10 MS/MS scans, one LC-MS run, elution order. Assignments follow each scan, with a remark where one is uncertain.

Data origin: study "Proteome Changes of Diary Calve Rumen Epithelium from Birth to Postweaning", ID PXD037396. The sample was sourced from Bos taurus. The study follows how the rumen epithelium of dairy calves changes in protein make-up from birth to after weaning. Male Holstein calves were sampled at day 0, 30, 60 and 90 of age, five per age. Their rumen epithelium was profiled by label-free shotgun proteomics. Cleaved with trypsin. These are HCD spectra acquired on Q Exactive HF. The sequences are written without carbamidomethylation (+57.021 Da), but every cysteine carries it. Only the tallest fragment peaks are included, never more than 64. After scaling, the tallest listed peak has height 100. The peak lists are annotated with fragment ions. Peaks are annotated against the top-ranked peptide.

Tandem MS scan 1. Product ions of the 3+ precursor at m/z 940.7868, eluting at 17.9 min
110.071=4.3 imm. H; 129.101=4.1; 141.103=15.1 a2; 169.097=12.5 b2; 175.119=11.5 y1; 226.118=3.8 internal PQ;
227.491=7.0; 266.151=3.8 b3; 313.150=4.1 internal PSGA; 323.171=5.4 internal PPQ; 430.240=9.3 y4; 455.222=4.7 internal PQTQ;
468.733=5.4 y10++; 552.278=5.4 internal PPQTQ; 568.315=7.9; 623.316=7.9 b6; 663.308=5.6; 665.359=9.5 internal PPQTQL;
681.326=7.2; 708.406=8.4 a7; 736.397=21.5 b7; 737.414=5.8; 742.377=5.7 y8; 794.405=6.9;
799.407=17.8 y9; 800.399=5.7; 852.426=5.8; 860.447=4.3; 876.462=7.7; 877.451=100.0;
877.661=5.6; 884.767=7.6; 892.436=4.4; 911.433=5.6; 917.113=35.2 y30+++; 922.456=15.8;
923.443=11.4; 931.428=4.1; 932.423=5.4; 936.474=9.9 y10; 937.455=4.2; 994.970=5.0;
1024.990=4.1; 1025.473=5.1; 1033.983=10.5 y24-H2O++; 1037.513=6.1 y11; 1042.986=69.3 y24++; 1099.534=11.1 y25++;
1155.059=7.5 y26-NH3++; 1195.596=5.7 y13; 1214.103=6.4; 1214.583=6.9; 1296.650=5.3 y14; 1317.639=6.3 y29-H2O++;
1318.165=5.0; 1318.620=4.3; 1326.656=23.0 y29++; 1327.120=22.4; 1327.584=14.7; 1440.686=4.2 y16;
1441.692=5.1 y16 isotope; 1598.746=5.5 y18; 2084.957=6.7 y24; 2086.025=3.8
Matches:
1. APPQTQLPSGASSGTGSTSATHGGGPTPGTR | 0.90
Precursor error: -1.7 ppm; Intensity explained: 54%; Cleavages seen: 15 of 30; Residues the ladder does not order: Q4-Q6, P8-S13, G14-T15, G16-S17, S19-A20, G24-T27, P28-T30

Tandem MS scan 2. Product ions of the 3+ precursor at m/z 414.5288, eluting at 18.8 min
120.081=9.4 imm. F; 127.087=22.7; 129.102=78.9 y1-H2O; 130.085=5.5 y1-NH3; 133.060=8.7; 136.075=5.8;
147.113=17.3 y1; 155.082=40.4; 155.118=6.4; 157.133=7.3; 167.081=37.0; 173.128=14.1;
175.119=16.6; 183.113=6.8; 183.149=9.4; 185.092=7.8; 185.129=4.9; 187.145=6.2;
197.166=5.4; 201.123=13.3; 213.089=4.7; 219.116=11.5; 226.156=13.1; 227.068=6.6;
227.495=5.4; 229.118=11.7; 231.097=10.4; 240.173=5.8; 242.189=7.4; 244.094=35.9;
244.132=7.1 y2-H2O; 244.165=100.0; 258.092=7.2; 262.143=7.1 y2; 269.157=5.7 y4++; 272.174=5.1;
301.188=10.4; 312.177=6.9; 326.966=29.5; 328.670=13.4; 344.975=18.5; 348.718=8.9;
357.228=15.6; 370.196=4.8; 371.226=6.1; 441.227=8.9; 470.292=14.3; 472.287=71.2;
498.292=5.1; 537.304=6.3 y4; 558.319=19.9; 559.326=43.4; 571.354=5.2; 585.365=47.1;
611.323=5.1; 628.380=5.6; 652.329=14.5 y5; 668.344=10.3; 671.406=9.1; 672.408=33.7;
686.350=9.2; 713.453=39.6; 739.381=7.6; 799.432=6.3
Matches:
1. EMETVDFKDK | 0.90
Precursor error: +0.0 ppm; Intensity explained: 15%; Cleavages seen: 4 of 9; Residues the ladder does not order: E1-V5, F7-K8

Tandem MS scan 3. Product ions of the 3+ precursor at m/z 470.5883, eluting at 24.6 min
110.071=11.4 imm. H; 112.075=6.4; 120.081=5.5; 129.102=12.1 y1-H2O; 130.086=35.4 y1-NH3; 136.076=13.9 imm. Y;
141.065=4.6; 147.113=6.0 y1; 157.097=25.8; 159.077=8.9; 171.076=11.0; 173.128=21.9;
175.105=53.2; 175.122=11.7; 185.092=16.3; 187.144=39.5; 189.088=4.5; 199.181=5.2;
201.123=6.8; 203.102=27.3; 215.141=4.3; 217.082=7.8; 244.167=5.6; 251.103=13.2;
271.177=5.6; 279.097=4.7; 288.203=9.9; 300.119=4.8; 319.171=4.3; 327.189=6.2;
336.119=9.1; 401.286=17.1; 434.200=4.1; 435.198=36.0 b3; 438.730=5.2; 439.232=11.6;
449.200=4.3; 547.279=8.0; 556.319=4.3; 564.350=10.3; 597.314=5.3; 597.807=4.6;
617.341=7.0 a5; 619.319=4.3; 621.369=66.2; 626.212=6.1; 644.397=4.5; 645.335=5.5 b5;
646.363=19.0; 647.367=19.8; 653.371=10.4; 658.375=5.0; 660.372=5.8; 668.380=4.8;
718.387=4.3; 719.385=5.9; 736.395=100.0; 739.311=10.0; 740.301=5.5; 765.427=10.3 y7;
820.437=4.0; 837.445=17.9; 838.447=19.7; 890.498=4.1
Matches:
1. RDYPLPDVAHVK | 0.90
Precursor error: -2.3 ppm; Intensity explained: 16%; Cleavages seen: 3 of 11; Residues the ladder does not order: R1-Y3, P4-L5, P6-V11

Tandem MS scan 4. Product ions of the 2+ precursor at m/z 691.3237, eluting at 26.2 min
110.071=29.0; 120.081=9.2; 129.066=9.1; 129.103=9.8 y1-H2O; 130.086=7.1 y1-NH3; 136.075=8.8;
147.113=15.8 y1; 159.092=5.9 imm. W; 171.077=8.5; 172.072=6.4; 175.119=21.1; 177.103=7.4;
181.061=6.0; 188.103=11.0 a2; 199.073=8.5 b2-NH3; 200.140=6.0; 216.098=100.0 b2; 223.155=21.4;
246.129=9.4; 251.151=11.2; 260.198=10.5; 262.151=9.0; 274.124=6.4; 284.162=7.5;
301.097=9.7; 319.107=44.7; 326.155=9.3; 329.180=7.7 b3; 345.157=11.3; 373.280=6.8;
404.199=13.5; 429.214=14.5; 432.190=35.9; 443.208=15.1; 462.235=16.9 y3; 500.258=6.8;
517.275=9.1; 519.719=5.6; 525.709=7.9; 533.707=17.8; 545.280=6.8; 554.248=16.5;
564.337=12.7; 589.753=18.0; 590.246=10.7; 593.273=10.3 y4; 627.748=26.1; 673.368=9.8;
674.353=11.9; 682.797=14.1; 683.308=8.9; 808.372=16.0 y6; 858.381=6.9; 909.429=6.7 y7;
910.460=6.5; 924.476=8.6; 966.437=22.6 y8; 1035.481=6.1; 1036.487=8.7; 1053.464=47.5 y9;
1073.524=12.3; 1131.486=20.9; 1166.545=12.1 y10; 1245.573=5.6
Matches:
1. TNISGTSQMWEK | 0.99
Precursor error: -1.1 ppm; Intensity explained: 33%; Cleavages seen: 8 of 11; Residues the ladder does not order: T1-N2, S7-Q8, W10-E11

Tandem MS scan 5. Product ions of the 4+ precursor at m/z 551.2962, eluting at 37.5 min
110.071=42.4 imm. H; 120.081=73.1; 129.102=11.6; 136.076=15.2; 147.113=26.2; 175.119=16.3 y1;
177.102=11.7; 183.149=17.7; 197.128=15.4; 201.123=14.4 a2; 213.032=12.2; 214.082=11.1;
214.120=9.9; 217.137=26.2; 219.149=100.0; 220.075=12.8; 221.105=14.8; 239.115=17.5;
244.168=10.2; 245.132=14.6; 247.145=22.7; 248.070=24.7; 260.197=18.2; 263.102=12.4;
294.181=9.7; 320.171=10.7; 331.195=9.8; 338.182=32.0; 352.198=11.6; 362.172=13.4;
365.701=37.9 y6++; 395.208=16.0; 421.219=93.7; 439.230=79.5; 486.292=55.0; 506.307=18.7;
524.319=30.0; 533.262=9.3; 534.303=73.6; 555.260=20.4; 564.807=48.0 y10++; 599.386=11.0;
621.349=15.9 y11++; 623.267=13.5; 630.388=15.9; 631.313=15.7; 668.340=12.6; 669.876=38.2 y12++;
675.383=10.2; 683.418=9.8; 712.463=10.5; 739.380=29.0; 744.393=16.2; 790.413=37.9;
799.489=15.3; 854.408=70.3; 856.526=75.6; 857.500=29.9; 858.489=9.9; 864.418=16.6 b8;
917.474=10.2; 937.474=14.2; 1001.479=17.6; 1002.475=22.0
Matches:
1. LDAGHELQPLAIVDQRPSSR | 0.90
Precursor error: +0.2 ppm; Intensity explained: 14%; Cleavages seen: 5 of 19; Residues the ladder does not order: L1-Q8, A11-D14, Q15-S19

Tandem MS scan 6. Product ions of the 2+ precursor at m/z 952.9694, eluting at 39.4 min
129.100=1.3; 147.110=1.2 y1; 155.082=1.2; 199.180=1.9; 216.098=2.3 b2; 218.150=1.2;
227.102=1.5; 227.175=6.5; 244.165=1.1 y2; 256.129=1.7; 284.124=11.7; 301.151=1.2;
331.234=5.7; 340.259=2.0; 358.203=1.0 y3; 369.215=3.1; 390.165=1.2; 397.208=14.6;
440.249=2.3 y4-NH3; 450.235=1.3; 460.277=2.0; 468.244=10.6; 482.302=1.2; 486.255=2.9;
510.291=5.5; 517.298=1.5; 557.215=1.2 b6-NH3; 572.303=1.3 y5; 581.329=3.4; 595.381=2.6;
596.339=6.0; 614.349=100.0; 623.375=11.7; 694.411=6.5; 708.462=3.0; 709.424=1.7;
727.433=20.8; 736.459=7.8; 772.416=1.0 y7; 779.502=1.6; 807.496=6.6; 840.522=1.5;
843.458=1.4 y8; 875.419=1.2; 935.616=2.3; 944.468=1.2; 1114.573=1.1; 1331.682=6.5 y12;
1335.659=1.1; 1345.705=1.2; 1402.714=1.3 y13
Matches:
1. NTGTEAPDYLATVDVNPK | 0.90
Precursor error: +4.2 ppm; Intensity explained: 7%; Cleavages seen: 9 of 17; Residues the ladder does not order: N1-T2, G3-E5, P7-L10, T12-V13, D14-V15

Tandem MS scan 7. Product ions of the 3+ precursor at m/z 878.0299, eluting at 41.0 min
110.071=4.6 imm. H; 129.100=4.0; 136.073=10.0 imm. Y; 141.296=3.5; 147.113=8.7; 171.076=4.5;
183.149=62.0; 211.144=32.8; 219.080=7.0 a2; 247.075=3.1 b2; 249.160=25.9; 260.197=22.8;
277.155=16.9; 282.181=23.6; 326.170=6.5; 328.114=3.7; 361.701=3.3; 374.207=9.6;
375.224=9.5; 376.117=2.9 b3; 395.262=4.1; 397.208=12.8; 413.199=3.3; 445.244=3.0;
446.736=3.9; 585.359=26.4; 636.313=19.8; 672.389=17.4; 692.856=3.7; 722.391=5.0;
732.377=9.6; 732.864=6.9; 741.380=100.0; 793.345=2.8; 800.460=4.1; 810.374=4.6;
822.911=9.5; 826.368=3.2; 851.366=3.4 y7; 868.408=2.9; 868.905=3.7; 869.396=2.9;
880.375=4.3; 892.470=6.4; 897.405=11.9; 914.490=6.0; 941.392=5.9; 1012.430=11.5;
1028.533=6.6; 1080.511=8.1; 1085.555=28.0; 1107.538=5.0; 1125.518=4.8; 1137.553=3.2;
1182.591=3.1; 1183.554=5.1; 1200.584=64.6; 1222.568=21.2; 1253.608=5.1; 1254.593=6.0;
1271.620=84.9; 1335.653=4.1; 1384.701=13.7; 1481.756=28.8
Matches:
1. DMEYLYGEHWEEQAQCSEATR | 0.60

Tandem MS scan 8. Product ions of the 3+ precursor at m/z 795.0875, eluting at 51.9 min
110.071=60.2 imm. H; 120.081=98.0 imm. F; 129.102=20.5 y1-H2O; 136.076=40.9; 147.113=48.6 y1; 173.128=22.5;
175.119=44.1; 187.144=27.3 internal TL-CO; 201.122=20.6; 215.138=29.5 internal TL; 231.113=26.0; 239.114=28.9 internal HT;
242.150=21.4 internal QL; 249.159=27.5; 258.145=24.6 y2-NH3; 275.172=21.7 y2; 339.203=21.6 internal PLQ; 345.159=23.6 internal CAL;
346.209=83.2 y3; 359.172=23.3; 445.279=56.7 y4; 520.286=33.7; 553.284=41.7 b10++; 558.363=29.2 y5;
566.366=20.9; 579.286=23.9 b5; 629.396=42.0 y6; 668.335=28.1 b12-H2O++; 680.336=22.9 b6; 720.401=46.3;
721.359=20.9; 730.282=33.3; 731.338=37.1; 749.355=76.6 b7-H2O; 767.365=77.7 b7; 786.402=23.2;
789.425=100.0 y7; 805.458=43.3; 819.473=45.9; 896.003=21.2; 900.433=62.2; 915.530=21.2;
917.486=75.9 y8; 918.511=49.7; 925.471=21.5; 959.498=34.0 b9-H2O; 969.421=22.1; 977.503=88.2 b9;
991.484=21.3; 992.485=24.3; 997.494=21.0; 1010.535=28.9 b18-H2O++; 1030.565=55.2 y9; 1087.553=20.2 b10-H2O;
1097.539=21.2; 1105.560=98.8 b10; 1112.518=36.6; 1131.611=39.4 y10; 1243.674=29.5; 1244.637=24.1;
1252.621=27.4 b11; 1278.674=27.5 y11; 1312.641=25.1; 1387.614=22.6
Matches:
1. EAQLHTSPLQFTLQCALVAQK | 0.99
Precursor error: +1.7 ppm; Intensity explained: 62%; Cleavages seen: 15 of 20; Residues the ladder does not order: E1-H5, P8-L9
Probably mixed in: SCRPNDVACVLDPVHTISHTVVSLPTFR [z=4] - y1 175.119, y4 520.286, y6 720.401, y7 819.473, y11 1243.674, b12 1387.614

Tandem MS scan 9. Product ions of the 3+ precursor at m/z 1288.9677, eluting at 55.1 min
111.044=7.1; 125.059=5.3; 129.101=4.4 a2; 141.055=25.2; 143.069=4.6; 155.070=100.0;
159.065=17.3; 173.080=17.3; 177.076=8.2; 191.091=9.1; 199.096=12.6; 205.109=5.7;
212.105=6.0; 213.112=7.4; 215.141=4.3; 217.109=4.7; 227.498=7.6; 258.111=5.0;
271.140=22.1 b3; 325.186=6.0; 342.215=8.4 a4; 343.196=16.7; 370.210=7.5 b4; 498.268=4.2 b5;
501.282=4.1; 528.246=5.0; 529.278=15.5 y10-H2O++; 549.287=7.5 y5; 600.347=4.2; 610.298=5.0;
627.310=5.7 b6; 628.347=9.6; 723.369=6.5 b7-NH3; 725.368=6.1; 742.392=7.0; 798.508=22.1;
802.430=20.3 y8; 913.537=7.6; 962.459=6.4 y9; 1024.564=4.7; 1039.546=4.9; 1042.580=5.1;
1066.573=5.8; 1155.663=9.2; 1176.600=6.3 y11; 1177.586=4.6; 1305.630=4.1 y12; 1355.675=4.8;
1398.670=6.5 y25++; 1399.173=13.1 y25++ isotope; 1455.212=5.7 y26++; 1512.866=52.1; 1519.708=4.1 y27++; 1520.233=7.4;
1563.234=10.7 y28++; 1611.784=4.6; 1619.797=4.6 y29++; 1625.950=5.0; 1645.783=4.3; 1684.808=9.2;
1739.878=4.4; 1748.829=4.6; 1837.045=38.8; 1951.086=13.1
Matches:
1. VGNVQELSELSEQVLETLHDAMHETLCPGVTDVSK | 0.90
Precursor error: +6.6 ppm; Intensity explained: 24%; Cleavages seen: 13 of 34; Residues the ladder does not order: V1-N3, S11-H23, T25-L26, P28-V30, T31-K35

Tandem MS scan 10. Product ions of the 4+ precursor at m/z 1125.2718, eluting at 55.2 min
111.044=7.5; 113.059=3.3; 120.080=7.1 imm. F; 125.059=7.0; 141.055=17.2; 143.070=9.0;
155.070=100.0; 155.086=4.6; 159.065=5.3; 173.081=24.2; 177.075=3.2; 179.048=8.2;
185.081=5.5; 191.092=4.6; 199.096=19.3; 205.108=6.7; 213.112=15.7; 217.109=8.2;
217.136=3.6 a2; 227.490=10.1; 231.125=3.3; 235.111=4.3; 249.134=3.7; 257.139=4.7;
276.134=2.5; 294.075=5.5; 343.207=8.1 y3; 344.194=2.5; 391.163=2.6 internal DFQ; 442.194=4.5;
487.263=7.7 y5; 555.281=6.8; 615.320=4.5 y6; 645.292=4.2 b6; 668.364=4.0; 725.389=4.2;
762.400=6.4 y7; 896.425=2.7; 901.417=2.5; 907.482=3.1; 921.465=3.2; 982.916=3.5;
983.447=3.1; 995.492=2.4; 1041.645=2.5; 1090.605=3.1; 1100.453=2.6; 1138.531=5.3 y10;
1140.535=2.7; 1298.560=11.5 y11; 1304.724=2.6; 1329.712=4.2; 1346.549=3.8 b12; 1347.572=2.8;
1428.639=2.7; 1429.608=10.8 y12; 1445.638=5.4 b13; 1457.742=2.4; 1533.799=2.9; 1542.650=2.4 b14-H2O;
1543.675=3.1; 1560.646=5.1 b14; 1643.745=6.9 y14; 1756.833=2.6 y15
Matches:
1. LMGDLDENSDQQVDFQEYAVFLALITIMCNDFFQGSPAR | 0.90
Precursor error: -0.5 ppm; Intensity explained: 22%; Cleavages seen: 13 of 38; Residues the ladder does not order: L1-D6, E7-Q12, F15-L24, T26-I27, N30-F32, G35-S36, P37-R39